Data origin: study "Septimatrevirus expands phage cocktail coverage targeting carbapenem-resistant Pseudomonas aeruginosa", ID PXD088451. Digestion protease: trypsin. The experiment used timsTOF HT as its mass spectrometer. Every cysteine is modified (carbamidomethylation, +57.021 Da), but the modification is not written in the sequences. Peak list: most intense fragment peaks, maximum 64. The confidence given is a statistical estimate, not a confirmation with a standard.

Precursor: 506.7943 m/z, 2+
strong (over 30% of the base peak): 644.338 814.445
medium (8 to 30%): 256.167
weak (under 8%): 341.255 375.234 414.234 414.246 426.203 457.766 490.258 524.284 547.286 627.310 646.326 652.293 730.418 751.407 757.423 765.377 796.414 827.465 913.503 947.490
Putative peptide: VVGLPGDTVR (99%)
Matched intensity: 83%
Backbone bonds with an ion: 7 of 9
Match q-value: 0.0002
Measured neutral mass: 1011.574 Da
Residues the ladder does not order: T8-R10
Peaks accounted for:
- 256.167: b3
- 375.234: y3
- 490.258: y4
- 547.286: y5
- 627.310: y6-NH3
- 644.338: y6
- 757.423: y7
- 814.445: y8
- 913.503: y9